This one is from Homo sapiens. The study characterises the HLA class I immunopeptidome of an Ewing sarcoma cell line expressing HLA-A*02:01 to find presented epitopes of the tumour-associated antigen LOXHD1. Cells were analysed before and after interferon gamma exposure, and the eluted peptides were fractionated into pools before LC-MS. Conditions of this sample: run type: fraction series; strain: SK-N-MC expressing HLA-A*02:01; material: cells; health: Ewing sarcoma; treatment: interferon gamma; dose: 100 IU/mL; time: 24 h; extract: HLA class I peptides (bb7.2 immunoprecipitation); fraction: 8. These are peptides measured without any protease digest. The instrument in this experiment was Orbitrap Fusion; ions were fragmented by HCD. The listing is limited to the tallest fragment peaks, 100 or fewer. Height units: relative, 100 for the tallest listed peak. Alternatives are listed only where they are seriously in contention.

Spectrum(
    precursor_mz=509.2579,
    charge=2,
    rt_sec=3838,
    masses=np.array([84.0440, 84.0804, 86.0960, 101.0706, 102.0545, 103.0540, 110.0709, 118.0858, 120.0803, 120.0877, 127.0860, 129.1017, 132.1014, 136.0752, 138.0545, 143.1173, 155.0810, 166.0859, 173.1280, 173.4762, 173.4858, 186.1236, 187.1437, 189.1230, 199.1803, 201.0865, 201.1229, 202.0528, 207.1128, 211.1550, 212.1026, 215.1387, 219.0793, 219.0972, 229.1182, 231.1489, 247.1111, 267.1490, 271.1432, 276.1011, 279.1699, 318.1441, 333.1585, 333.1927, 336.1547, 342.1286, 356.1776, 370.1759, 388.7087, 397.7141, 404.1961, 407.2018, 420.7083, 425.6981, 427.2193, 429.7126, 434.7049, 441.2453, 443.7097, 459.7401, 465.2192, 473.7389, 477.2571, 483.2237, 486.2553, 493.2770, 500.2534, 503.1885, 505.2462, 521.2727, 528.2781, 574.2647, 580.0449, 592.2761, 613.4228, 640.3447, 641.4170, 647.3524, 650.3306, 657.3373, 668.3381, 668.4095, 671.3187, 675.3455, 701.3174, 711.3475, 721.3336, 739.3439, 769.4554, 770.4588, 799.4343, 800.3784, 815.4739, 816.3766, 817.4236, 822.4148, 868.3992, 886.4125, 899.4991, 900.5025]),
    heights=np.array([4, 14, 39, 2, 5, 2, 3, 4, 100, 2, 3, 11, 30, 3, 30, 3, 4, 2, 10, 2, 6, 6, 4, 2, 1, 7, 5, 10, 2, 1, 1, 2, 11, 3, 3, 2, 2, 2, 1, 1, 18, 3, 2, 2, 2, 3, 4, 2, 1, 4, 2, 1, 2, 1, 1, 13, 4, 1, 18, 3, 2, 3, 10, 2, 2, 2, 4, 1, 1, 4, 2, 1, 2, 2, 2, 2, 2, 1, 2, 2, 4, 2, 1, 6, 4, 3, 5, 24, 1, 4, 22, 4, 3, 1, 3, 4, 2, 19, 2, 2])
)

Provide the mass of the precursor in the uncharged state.
M = (m/z − 1.00728) × 2 = 1016.501 Da.

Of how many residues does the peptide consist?
It contains 9 residues.

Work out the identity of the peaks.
[(84.0804, "K-NH3 immonium"), (86.0960, "L/I immonium"), (120.0803, "F immonium"), (132.1014, "y1"), (155.0810, "b2-CH4SO"), (186.1236, "internal GK"), (212.1026, "b3-CH4SO"), (219.0793, "b2"), (276.1011, "b3"), (279.1699, "y2"), (318.1441, "internal TSF-H2O"), (333.1585, "internal M[+15.9949]GK"), (336.1547, "internal TSF"), (370.1759, "b7^2"), (404.1961, "b4"), (434.7049, "b8-H2O^2"), (441.2453, "b5-CH4SO"), (443.7097, "b8^2"), (473.7389, "y8^2"), (477.2571, "prec-CH4SO^2"), (483.2237, "internal TSFF"), (500.2534, "prec-H2O^2"), (505.2462, "b5"), (528.2781, "b6-CH4SO"), (574.2647, "b6-H2O"), (592.2761, "b6"), (675.3455, "b7-CH4SO"), (711.3475, "a7"), (721.3336, "b7-H2O"), (739.3439, "b7"), (799.4343, "y7"), (822.4148, "b8-CH4SO"), (868.3992, "b8-H2O"), (886.4125, "b8")]

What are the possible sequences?
AM[+15.9949]GKTSFFL
Estimated confidence: near certain

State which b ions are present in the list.
b2, b3, b4, b5, b6, b7 and b8.